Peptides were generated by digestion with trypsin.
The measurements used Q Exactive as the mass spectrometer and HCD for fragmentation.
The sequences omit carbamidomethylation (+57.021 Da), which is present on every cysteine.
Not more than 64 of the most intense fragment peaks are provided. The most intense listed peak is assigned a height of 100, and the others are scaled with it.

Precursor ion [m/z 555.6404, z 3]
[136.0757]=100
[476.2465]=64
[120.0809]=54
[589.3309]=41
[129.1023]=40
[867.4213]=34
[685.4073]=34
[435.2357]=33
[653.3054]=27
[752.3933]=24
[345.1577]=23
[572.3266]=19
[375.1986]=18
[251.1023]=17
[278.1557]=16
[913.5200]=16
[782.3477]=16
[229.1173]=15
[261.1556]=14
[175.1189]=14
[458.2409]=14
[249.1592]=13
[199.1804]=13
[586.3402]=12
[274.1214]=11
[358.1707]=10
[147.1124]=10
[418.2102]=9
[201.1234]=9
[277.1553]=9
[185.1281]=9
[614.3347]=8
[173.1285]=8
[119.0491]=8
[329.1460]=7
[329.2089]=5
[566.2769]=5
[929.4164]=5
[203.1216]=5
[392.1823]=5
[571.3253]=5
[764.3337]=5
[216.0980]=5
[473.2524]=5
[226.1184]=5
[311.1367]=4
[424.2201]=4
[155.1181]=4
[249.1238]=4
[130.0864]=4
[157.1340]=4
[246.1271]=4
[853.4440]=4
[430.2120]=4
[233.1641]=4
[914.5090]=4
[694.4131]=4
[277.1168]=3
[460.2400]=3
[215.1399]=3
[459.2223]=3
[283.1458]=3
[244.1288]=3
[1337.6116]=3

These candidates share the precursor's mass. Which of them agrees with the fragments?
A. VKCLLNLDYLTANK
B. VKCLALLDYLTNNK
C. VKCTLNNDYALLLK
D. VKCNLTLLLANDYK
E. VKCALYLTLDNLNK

Answer: B
Matches among the b and y ions: 2 for A, 10 for B, 1 for C, 1 for D and 3 for E.

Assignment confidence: very strong, 99%
Peak labels:
  129.1023 y1-H2O
  130.0864 y1-NH3
  136.0757 imm(Y)
  147.1124 y1
  157.1340 int LA-CO
  185.1281 int LA
  215.1399 int LT
  216.0980 int TN
  229.1173 int LD
  244.1288 y2-NH3
  246.1271 int CL-CO
  249.1592 int YL-CO
  261.1556 y2
  274.1214 int CL
  277.1553 int YL
  345.1577 int CLA
  358.1707 y3-NH3
  375.1986 y3
  392.1823 int LDY
  458.2409 y4-H2O
  459.2223 y4-NH3
  473.2524 int KCLA
  476.2465 y4
  571.3253 y5-H2O
  572.3266 b5
  589.3309 y5
  685.4073 b6
  752.3933 y6
  867.4213 y7
  913.5200 b8
Probable second peptide in the scan: ISATSIYFESMPYR, charge 3, m/z 555.61; its peaks: y1 175.1189, b2 201.1234, y3 435.2357, b5 460.2400, y4 566.2769, y5 653.3054, y6 782.3477, y7 929.4164